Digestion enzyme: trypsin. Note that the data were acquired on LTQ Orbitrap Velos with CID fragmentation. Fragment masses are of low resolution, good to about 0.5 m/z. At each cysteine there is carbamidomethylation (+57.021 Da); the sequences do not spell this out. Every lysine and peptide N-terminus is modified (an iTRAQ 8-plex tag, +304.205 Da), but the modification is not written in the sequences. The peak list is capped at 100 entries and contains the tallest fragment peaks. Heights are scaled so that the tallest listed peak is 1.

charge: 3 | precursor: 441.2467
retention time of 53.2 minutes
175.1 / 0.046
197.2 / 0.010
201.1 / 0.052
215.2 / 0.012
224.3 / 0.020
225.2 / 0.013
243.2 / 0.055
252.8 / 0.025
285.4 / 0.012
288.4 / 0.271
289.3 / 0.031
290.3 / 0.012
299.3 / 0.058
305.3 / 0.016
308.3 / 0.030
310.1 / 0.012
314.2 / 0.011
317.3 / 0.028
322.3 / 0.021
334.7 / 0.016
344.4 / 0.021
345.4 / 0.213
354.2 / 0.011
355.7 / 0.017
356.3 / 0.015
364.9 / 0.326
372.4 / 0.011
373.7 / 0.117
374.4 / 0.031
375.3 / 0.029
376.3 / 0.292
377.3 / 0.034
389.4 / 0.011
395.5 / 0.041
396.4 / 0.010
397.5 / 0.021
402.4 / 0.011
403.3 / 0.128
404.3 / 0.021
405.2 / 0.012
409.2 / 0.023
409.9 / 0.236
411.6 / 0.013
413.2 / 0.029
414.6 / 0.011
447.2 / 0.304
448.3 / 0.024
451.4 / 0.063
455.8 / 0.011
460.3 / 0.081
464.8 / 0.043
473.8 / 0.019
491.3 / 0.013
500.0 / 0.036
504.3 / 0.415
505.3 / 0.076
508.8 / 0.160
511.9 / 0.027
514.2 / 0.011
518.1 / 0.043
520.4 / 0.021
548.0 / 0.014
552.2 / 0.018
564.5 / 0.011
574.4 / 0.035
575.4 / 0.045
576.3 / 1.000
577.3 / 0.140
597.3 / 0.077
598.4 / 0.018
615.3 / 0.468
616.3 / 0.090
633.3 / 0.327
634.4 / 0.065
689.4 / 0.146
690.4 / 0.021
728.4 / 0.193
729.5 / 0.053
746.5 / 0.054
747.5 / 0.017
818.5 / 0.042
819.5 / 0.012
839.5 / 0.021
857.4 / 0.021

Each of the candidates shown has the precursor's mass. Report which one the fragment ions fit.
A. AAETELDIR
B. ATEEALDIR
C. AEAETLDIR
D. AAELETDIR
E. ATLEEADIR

Option D. Matched b and y ions per candidate: 9 for A, 5 for B, 10 for C, 15 for D and 5 for E.

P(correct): 99%
Marked peaks:
y1: 175.1
y4++: 252.8
y2: 288.4
y5++: 317.3
b4++: 345.4
y6-H2O++: 364.9
y6++: 373.7
b1: 376.3
b1 isotope: 377.3
y3: 403.3
y3 isotope: 404.3
b5++: 409.9
b2: 447.2
b2 isotope: 448.3
b6++: 460.3
y4: 504.3
y4 isotope: 505.3
b7-H2O++: 508.8
b8++: 574.4
b3: 576.3
b3 isotope: 577.3
y5: 633.3
y5 isotope: 634.4
b4: 689.4
b4 isotope: 690.4
y6-H2O: 728.4
y6-H2O isotope: 729.5
y6: 746.5
y6 isotope: 747.5
b5: 818.5
b5 isotope: 819.5
y7-H2O: 857.4